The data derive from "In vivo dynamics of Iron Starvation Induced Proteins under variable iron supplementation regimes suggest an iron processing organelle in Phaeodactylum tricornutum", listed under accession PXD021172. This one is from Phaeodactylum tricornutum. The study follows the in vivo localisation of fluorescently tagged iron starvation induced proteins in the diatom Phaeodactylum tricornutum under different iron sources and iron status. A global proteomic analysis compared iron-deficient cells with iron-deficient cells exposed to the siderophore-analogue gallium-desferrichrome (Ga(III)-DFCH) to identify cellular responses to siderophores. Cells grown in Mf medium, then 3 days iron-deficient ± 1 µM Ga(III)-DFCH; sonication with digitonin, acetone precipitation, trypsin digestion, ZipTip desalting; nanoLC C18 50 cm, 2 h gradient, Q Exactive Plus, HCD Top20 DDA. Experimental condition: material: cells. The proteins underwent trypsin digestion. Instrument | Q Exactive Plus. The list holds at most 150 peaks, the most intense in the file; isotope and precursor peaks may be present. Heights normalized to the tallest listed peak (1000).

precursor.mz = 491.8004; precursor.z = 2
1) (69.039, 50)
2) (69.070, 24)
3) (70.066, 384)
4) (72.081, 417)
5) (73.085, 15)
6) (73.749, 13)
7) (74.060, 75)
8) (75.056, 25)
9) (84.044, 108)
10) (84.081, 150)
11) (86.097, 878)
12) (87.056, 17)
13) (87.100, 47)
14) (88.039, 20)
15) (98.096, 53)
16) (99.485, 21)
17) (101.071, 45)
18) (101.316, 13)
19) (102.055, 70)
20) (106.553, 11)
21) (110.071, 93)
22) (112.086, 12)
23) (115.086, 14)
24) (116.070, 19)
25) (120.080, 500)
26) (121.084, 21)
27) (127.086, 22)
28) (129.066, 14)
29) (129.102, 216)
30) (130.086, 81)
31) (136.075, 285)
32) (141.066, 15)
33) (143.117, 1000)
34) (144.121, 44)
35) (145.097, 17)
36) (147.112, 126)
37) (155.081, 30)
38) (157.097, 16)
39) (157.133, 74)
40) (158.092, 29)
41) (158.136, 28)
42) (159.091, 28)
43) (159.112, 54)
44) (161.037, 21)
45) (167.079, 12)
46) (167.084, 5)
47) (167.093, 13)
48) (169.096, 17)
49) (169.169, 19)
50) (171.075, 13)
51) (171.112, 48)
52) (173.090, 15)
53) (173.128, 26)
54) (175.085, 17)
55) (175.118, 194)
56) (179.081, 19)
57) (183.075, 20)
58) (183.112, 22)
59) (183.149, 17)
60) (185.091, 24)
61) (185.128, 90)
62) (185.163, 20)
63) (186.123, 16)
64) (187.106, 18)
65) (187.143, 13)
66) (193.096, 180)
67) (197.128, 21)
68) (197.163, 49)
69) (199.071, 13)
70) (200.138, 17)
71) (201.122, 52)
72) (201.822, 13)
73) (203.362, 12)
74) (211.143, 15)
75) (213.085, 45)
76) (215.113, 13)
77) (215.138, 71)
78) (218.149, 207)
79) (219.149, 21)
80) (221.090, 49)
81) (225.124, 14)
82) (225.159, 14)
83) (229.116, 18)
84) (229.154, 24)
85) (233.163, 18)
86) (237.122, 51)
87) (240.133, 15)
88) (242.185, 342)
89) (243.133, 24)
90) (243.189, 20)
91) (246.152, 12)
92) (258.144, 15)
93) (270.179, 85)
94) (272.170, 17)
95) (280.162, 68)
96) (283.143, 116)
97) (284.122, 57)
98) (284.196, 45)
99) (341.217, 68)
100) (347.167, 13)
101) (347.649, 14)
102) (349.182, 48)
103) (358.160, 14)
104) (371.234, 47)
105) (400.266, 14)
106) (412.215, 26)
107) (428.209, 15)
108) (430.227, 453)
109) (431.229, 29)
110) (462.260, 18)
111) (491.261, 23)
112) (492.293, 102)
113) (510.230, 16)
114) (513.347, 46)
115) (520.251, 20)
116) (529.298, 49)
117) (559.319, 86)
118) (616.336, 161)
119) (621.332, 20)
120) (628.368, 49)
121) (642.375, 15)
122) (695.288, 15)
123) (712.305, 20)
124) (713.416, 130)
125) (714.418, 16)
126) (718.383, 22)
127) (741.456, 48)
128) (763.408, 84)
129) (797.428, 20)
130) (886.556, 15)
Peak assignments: 70.066 -> immonium P, 72.081 -> immonium V, 73.085 -> immonium V isotope, 84.081 -> immonium K-NH3, 86.097 -> immonium L/I, 87.100 -> immonium L/I isotope, 88.039 -> immonium D, 129.102 -> y1-H2O, 130.086 -> y1-NH3, 143.117 -> a1, 144.121 -> a1 isotope, 147.112 -> y1, 157.133 -> internal AL-CO, 171.112 -> b1, 185.091 -> internal PD-CO, 185.128 -> internal AL, 197.128 -> internal VP, 200.138 -> y2-H2O, 201.122 -> y2-NH3, 213.085 -> internal PD, 218.149 -> y2, 242.185 -> a2, 243.189 -> a2 isotope, 270.179 -> b2, 284.122 -> internal PDA, 284.196 -> internal VAL, 341.217 -> b3, 412.215 -> y4-H2O, 430.227 -> y4, 431.229 -> y4 isotope, 529.298 -> y5, 642.375 -> y6, 713.416 -> y7, 714.418 -> y7 isotope
Proposed peptides:
#1 (cam)-IVALVPDAK [fairly high]
Chemical formula: C45H79N11O13 | Precursor error: +0.4 ppm | Protein: Uncharacterized protein (PTTT1_LOCUS22169, A0A8J9X2B5) | Protein positions: 113-121 | Protein's organism: Phaeodactylum tricornutum